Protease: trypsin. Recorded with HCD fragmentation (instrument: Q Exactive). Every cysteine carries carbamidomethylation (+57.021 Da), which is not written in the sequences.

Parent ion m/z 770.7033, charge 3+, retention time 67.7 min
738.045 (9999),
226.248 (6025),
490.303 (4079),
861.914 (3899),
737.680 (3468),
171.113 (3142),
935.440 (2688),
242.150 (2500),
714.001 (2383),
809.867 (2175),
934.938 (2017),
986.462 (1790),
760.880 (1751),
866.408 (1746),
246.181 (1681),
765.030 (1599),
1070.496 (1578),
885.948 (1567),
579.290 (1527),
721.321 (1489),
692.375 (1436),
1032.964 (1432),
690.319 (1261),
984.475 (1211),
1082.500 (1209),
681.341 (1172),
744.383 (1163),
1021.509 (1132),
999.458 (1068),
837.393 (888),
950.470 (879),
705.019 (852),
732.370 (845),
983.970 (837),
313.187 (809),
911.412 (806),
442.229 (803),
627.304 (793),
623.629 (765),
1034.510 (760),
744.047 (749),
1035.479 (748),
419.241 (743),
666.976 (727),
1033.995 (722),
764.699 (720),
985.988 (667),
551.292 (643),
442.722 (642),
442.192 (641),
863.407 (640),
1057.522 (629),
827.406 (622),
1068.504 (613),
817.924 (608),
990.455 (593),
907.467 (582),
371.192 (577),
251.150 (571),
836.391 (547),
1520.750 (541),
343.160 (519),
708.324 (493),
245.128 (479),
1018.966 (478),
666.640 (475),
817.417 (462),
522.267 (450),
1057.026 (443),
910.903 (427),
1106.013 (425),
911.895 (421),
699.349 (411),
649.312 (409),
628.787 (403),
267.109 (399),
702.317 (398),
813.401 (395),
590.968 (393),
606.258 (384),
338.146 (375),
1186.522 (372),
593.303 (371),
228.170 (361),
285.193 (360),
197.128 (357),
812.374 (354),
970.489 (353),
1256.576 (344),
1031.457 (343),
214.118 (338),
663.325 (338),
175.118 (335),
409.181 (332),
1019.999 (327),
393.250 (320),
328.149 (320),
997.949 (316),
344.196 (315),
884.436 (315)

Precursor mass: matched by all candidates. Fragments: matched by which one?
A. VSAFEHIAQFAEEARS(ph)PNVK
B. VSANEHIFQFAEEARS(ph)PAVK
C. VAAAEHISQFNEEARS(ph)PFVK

Candidate C, VAAAEHISQFNEEARS(ph)PFVK. Matched ions (b and y): 4 for A, 4 for B and 28 for C.

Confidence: very strong
Fragment annotation: b2 (171.113); y3²⁺ (197.128); internal-AAA (214.118); y2-H2O (228.170); b3 (242.150); internal-PF (245.128); y2 (246.181); internal-HI (251.150); internal-EH (267.109); a4 (285.193); b4 (313.187); internal-AEH (338.146); internal-AAAE (343.160); internal-PFV (344.196); y3 (393.250); internal-AAEH (409.181); b5 (442.229); y7²⁺ (442.722); y4 (490.303); a6 (551.292); b6 (579.290); y10²⁺ (628.787); b12²⁺ (649.312); y17³⁺ (690.319); b7 (692.375); y11²⁺ (702.317); y18³⁺ (714.001); y19³⁺ (737.680); parent-H3PO4³⁺ (738.045); y13-H3PO4²⁺ (760.880); parent-H2O³⁺ (764.699); parent-NH3³⁺ (765.030); y13²⁺ (809.867); y6 (813.401); y14-H3PO4²⁺ (817.417); y14-H3PO4²⁺+i (817.924); b15²⁺ (827.406); b16-H3PO4²⁺ (861.914); y14²⁺ (866.408); y7 (884.436); y15-H3PO4²⁺ (885.948); b9 (907.467); b16²⁺ (910.903); b16²⁺+i (911.412); y15²⁺ (934.938); y15²⁺+i (935.440); y16-H3PO4²⁺ (950.470); b18-H3PO4²⁺ (983.970); b18-H3PO4²⁺+i (984.475); y17-H3PO4²⁺ (985.988); y16-H2O²⁺ (990.455); y16²⁺ (999.458); y18-H3PO4²⁺ (1021.509); b18²⁺ (1032.964); y19-H3PO4²⁺ (1057.026); y19-H3PO4²⁺+i (1057.522); y18²⁺ (1070.496); b19²⁺ (1082.500); y19²⁺ (1106.013); y10 (1256.576); y13-H3PO4 (1520.750)